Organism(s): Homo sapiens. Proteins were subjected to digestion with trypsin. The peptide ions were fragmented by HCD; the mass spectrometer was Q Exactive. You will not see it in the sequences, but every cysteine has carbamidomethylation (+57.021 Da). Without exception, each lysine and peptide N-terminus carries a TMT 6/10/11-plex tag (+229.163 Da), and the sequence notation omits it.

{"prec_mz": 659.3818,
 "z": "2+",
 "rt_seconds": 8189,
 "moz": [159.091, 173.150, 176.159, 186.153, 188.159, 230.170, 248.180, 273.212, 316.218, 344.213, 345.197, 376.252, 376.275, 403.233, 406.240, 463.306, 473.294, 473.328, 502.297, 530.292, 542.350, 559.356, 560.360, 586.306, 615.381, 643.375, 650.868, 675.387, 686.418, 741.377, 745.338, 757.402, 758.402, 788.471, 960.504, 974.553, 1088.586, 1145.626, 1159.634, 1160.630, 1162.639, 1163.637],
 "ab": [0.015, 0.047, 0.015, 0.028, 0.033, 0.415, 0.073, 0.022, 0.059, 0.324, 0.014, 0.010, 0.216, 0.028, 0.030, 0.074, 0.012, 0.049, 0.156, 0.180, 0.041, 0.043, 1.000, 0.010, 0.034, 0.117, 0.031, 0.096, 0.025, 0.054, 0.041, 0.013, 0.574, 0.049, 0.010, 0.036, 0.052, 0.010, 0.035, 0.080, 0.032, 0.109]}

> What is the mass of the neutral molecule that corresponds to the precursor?
In daltons, 1316.749, from (m/z − 1.00728) × 2.

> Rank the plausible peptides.
NWLDPSK, 99%

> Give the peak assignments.
159.091 -> immonium W, 230.170 -> intact tag, 316.218 -> a1, 344.213 -> b1, 376.275 -> y1, 463.306 -> y2, 502.297 -> a2, 530.292 -> b2, 542.350 -> y3-18, 560.360 -> y3, 615.381 -> a3, 643.375 -> b3, 650.868 -> precursor-17^2, 675.387 -> y4, 741.377 -> b4-17, 758.402 -> b4, 788.471 -> y5, 974.553 -> y6

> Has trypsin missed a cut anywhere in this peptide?
None.

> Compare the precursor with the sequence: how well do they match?
Using the theoretical m/z of 659.3820, one obtains an error of -0.3 ppm.

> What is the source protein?
Band 4.1-like protein 1 (EPB41L1, Q9H4G0), residues 150 to 156.